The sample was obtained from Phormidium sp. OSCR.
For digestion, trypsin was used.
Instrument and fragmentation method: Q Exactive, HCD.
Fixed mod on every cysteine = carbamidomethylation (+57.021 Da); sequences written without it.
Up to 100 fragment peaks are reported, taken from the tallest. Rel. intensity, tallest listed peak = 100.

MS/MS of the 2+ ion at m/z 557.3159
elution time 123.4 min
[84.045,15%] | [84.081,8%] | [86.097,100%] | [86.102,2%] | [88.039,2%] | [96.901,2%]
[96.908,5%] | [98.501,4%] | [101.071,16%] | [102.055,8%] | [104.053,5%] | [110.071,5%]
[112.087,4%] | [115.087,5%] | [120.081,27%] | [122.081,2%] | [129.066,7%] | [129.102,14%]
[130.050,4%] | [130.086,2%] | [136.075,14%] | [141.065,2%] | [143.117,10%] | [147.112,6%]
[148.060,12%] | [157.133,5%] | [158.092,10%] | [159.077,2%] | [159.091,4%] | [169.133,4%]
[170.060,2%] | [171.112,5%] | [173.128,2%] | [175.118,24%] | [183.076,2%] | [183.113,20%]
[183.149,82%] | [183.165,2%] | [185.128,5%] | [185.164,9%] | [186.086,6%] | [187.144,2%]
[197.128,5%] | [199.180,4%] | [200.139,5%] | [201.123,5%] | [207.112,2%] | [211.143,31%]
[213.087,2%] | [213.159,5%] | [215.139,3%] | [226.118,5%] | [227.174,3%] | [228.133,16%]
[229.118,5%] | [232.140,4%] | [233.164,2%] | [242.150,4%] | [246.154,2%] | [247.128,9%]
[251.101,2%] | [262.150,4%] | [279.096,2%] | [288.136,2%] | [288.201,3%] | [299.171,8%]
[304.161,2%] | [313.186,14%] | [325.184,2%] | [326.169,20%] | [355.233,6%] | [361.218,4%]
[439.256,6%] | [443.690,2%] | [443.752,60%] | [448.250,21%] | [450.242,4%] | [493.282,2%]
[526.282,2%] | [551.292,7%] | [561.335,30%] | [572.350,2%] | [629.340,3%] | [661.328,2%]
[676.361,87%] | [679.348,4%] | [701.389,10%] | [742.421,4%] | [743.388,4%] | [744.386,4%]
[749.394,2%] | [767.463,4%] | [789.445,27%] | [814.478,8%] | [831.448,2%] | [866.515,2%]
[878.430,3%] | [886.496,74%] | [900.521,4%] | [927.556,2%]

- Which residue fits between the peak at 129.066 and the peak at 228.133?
  The step is 99.067; valine (V) has residue mass 99.068 and matches it.

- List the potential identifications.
  GAVPIDLSVSR - 0.99

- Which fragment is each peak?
  - imm L/I, 86.097
- imm D, 88.039
- a2+, 101.071
- imm R-NH3, 112.087
- b2+, 129.066
- int. AV-CO, 143.117
- y1-NH3+, 158.092
- int. VP-CO, 169.133
- int. AV, 171.112
- int. LS-CO, 173.128
- y1+, 175.118
- int. LS-H2O, 183.113
- int. PI-CO, 183.149
- int. VP, 197.128
- a3+, 200.139
- int. LS, 201.123
- int. PI, 211.143
- b3+, 228.133
- int. ID, 229.118
- y2+, 262.150
- b4+, 325.184
- int. PID, 326.169
- y3+, 361.218
- int. PIDL, 439.256
- y8++, 443.752
- y4+, 448.250
- y9++, 493.282
- int. PIDLS, 526.282
- y5+, 561.335
- y6+, 676.361
- y7+, 789.445
- y8+, 886.496